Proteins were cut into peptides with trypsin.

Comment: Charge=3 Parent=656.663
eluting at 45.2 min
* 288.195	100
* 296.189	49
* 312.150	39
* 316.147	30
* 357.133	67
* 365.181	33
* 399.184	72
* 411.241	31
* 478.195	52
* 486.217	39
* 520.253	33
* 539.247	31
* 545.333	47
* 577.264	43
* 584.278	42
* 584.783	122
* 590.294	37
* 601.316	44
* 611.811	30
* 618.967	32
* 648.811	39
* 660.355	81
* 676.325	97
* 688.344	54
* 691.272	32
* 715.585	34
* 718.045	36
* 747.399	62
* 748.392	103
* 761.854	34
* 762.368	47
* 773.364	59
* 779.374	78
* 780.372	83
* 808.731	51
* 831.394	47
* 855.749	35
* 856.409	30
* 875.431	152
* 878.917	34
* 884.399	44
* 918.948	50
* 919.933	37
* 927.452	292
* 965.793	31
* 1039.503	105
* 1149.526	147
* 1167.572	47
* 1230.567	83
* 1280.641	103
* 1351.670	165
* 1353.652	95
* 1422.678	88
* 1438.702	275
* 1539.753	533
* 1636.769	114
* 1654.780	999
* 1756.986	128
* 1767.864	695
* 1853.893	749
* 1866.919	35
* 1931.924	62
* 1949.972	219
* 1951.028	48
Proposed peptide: ISIDTSAIQYESDKEIR - 0.99
Modified residues: none | Chemical formula: C84H138N22O32 | Explained intensity: 53% | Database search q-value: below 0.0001 | Measured neutral mass: 1966.967 Da | Order taken from the database: Y10-E11, K14-R17
Assignments: 545.333 -> y_4; 660.355 -> y_5; 747.399 -> y_6; 1039.503 -> y_8; 520.253 -> y_8++; 1167.572 -> y_9; 584.278 -> y_9++; 1280.641 -> y_10; 1351.670 -> y_11; 1438.702 -> y_12; 1539.753 -> y_13; 1654.780 -> y_14; 1767.864 -> y_15; 618.967 -> y_16+++; 688.344 -> b_7; 1149.526 -> y_9-H2O; 761.854 -> y_13-NH3++; 1636.769 -> y_14-H2O; 875.431 -> y_15-H2O++; 918.948 -> y_16-H2O++; 296.189 -> b_3-H2O; 316.147 -> internal SID